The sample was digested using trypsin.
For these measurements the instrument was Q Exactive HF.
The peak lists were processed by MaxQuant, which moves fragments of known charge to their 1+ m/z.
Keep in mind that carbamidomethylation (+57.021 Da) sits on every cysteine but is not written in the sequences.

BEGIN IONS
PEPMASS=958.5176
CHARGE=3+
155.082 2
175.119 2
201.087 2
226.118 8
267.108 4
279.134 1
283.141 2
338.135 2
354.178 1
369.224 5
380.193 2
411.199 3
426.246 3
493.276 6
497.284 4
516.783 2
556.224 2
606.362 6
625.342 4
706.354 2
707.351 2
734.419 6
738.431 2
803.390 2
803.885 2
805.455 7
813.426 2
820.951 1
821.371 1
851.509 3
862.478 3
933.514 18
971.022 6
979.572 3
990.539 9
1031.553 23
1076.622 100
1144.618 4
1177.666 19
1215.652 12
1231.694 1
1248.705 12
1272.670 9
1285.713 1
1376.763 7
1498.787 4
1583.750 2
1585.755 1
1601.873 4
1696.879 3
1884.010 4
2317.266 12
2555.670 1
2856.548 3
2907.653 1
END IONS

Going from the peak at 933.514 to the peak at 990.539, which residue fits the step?
The peaks are 57.025 apart, matching glycine (G) with residue mass 57.021.

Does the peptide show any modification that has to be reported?
The answer is no.

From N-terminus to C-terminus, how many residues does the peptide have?
Its length is 31 residues.

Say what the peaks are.
y1 175.119, y3 369.224, y4 426.246, y5 497.284, y6 625.342, y7 738.431, y8 851.509, y10 979.572, y11 1076.622, y12 1177.666, y13 1248.705, y14 1376.763, y16 1601.873, y20 1884.010, y21²⁺ 971.022, b2 267.108, b3 380.193, b4 493.276, b5 606.362, b7 734.419, b8 805.455, b9 862.478, b10 933.514, b11 990.539, b13 1144.618, b14 1215.652, b15 1272.670, b18²⁺ 813.426, b19 1696.879, y17-H2O²⁺ 820.951, int. GP 155.082, int. PQ 226.118, int. GPQ 283.141, int. PQQ 354.178, int. GPQQ 411.199

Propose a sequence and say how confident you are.
HELLLGAAGAGPGAGPQQATPGALLQAGPPR
Reliability: 99%